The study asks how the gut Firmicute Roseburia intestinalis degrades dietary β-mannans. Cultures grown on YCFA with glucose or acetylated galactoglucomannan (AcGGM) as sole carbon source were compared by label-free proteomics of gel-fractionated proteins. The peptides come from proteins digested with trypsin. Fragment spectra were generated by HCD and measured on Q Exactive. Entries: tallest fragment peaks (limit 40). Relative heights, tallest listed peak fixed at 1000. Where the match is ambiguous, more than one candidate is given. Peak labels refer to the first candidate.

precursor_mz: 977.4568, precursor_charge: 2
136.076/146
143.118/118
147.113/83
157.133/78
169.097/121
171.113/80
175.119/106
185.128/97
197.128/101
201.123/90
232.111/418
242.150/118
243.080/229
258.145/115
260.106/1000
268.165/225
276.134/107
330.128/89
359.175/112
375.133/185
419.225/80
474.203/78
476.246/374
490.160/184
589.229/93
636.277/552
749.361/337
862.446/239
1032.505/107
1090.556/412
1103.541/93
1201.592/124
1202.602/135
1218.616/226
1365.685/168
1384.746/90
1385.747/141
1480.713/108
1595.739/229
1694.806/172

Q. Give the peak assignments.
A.
ion	m/z
y1	147.113
a2	232.111
int. QI	242.150
y2-17	258.145
b2	260.106
int. FQ	276.134
int. VDD	330.128
b3	359.175
int. C[+57.0215]VD	375.133
y4	419.225
b4	474.203
y5	476.246
int. C[+57.0215]VDD	490.160
b5	589.229
y6	636.277
y7	749.361
y8	862.446
y10	1090.556
y11-17	1201.592
y11-17 isotope	1202.602
y11	1218.616
y12	1365.685
y13	1480.713
y14	1595.739
y15	1694.806

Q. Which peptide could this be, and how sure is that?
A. VC[+57.0215]VDDFQIDLLC[+57.0215]GGSQK (99%)

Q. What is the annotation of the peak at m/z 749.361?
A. The peak at m/z 749.361 is the ion y7, which here means the last 7 residues (LCGGSQK), charge 1+.

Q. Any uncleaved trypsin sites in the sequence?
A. No site was missed.

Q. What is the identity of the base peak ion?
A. m/z 260.106 is identified as b2, representing the first 2 residues (VC), charge 1+.